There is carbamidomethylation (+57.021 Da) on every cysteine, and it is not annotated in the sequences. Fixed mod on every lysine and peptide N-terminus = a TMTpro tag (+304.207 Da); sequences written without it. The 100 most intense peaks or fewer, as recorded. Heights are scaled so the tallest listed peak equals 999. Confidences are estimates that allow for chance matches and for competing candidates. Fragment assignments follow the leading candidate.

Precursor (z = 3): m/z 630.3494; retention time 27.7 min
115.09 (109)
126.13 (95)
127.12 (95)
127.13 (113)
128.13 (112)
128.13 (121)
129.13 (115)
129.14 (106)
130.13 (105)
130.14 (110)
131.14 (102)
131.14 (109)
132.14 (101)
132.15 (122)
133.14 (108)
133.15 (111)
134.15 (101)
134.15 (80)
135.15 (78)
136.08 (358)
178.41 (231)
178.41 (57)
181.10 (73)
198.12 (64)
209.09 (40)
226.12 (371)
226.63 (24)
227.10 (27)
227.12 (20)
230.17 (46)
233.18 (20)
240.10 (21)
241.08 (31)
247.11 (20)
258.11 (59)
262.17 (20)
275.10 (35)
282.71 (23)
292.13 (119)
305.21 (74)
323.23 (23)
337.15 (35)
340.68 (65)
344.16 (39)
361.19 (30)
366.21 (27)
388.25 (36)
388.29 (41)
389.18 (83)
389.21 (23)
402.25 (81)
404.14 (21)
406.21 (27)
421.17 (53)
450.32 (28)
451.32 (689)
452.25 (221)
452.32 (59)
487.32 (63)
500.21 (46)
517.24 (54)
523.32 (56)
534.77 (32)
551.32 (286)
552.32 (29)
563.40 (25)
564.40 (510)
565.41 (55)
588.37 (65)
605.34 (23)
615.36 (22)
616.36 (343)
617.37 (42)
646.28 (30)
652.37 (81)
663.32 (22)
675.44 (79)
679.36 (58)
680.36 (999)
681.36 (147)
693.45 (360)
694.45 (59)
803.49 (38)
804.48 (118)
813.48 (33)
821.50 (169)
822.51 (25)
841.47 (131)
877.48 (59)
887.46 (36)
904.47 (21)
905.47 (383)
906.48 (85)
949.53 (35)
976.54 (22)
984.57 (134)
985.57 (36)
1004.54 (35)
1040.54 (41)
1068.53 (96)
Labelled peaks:
y1 +K: 451.32
y2 +L: 564.40
y2 2+: 282.71
y3 +E: 693.45
y4 +Q: 821.50
y5 +Y: 984.57
y7 2+ +PQ: 605.34
b1 +M(+15.99): 452.25
b2 +V: 551.32
b3 +E: 680.36
b5 +PQ: 905.47
b6 +Y: 1068.53
y3-H2O: 675.44
y4-H2O: 803.49
y4-NH3: 804.48
y4-H2O 2+: 402.25
b2-CH4SO: 487.32
b3-CH4SO: 616.36
b5-CH4SO: 841.47
b5-H2O: 887.46
b6-CH4SO: 1004.54
a2: 523.32
a3: 652.37
a5: 877.48
a6: 1040.54
internal-PQ-CO: 198.12
internal-EP-H2O: 209.09
internal-PQ: 226.12
internal-EP: 227.10
internal-QE-H2O: 240.10
internal-QE: 258.11
internal-QY: 292.13
internal-PQY: 389.18
internal-YQE: 421.17
internal-PQYQ: 517.24
internal-PQYQE: 646.28
immonium Y: 136.08
intact tag: 305.21
tag reporter: 126.13
tag reporter: 127.12
tag reporter: 127.13
tag reporter: 128.13
tag reporter: 128.13
tag reporter: 129.13
tag reporter: 129.14
tag reporter: 130.13
tag reporter: 130.14
tag reporter: 131.14
tag reporter: 131.14
tag reporter: 132.14
tag reporter: 132.15
tag reporter: 133.14
tag reporter: 133.15
tag reporter: 134.15
tag reporter: 134.15
tag reporter: 135.15
internal-PQ M+1: 227.12
y1 M+1: 452.32
b2 M+1: 552.32
y2 M+1: 565.41
b3-CH4SO M+1: 617.37
b3 M+1: 681.36
y3 M+1: 694.45
y4 M+1: 822.51
b5 M+1: 906.48
y5 M+1: 985.57
Putative IDs: {"M(+15.99)VEPQYQELK": "99%"}
Precursor mass error: +0.1 ppm; Matched intensity: 86%; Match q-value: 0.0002; Organism: Homo sapiens; Precursor neutral mass: 1888.026 Da

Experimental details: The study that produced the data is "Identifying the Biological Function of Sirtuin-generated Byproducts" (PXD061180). The specimen is from Homo sapiens. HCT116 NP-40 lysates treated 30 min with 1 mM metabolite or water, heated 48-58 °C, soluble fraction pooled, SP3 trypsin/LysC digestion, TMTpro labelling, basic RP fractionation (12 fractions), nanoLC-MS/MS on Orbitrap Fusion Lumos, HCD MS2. The sample: strain: HCT116; material: cell lysate; extract: soluble fraction after 48-58 °C heat gradient; multiplexed treatments: water control, O-acetyl-ADP-ribose, ADP-ribose, nicotinamide, NAD, AMP (1 mM each). Digest: trypsin. Note that the data were acquired on Orbitrap Fusion Lumos with HCD fragmentation.